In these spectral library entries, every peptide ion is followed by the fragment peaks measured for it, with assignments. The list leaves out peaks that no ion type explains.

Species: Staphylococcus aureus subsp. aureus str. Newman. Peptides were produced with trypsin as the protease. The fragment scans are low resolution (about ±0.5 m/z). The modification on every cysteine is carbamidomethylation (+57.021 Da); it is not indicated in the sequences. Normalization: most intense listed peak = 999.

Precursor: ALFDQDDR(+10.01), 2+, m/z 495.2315
1. 157.16|85 "a2"
2. 185.10|165 "y1 or b2"
3. 300.17|60 "y2"
4. 332.20|61 "b3"
5. 403.11|728 "y6^2"
6. 415.20|62 "y3"
7. 450.91|463 "y7-18^2"
8. 459.72|86 "y7^2"
9. 486.00|345 "precursor-18^2"
10. 543.31|115 "y4"
11. 575.31|31 "b5"
12. 640.35|51 "y5-18"
13. 658.34|357 "y5"
14. 690.37|77 "b6"
15. 787.42|117 "b7-18 or y6-18"
16. 805.43|999 "y6"
17. 900.47|53 "y7-18"
ID confidence: 99%

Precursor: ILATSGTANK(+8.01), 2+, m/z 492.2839
1. 199.15|175 "a2"
2. 227.13|217 "b2"
3. 269.20|13 "y2"
4. 298.15|53 "b3"
5. 370.21|31 "y8-18^2"
6. 399.19|40 "b4"
7. 435.82|22 "y9^2"
8. 441.23|18 "y4"
9. 468.31|39 "b5-18"
10. 483.29|461 "precursor-18^2"
11. 498.33|33 "y5"
12. 585.35|117 "y6"
13. 644.24|22 "b7"
14. 686.43|205 "y7"
15. 687.48|11 "y7 isotope"
16. 739.45|82 "y8-18"
17. 757.46|999 "y8"
18. 758.40|46 "y8 isotope"
19. 870.52|65 "y9"
ID confidence: 99%

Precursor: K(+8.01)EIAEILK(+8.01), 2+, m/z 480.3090
1. 137.05|27 "y1-18"
2. 155.15|12 "y1"
3. 248.12|46 "b2-18"
4. 268.16|21 "y2"
5. 381.28|43 "y3"
6. 471.24|999 "precursor-18^2"
7. 579.36|31 "b5"
8. 581.46|70 "y5"
9. 674.43|25 "b6-18"
10. 692.42|32 "b6"
11. 694.52|242 "y6"
12. 805.54|104 "b7"
13. 806.40|13 "b7 isotope"
14. 823.54|375 "y7"
15. 824.40|34 "y7 isotope"
ID confidence: 99%